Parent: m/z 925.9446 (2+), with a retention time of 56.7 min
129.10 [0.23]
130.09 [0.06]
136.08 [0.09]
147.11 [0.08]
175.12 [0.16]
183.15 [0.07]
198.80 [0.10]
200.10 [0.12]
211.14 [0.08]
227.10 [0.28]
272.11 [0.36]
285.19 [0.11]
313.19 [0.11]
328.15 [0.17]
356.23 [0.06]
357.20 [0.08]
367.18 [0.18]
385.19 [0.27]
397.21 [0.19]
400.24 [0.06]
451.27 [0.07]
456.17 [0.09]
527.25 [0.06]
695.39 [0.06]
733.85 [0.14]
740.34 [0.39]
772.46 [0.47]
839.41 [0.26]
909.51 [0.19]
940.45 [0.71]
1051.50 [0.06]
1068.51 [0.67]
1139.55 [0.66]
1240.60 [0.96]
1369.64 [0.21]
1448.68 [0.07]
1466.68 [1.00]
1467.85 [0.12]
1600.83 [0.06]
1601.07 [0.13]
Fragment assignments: 175.12 -> y1 +R; 451.27 -> y3 +YI; 740.34 -> y5 +C[Carbamidomethyl]E; 839.41 -> y6 +V; 940.45 -> y7 +T; 1068.51 -> y8 +Q; 1139.55 -> y9 +A; 1240.60 -> y10 +T; 1369.64 -> y11 +E; 1466.68 -> y12 +P; 733.85 -> y12++; 272.11 -> b2 +C[Pyro-carbamidomethyl]K; 385.19 -> b3 +I; 1051.50 -> y8-NH3; 1448.68 -> y12-H2O; 367.18 -> b3-H2O; 357.20 -> a3; 183.15 -> internal IP-CO; 200.10 -> internal AQ; 211.14 -> internal IP; 227.10 -> internal PE; 328.15 -> internal PET; 527.25 -> internal PETAQ; 136.08 -> imm. Y
Peptide call: C[Pyro-carbamidomethyl]KIPETAQTVC[Carbamidomethyl]EYIR, probability 75%
Precursor neutral mass: 1849.875 Da

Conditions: Sampled organism(s): Schistosoma mansoni. Sample conditions: material: esophageal fragment; time: adult, 45 days after mouse infection. The protease used was trypsin.